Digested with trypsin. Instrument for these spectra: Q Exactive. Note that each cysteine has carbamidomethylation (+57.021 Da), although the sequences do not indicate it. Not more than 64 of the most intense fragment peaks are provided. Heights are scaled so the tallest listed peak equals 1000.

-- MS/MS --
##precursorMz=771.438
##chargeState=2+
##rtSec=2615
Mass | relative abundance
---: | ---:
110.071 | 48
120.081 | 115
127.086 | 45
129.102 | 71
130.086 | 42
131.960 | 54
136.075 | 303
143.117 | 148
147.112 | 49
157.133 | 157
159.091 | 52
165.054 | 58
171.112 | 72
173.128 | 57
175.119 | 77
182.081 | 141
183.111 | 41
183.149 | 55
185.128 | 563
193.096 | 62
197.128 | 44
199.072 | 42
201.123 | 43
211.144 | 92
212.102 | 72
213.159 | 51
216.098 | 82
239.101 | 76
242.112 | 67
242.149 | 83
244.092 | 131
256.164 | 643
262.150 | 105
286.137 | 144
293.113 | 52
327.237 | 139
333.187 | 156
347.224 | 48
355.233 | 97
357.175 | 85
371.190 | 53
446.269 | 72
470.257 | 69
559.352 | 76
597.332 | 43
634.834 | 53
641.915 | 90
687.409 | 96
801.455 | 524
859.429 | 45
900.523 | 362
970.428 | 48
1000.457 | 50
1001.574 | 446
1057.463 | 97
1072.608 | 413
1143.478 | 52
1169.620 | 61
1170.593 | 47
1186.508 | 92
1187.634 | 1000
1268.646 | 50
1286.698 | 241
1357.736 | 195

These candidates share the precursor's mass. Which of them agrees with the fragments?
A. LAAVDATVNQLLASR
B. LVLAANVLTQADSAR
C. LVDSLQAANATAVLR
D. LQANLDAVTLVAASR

Selected: A, LAAVDATVNQLLASR.

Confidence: 0.99
Peak identities:
143.117 → AV-CO internal
157.133 → a2
171.112 → AV internal
173.128 → TV-CO internal
175.119 → y1
183.111 → TV-H2O internal
185.128 → b2
201.123 → TV internal
242.149 → QL internal
256.164 → b3
262.150 → y2
286.137 → AVD internal
327.237 → a4
333.187 → y3
355.233 → b4
357.175 → AAVD internal
446.269 → y4
470.257 → b5
559.352 → y5
687.409 → y6
801.455 → y7
900.523 → y8
1001.574 → y9
1072.608 → y10
1169.620 → y11-H2O
1187.634 → y11
1286.698 → y12
1357.736 → y13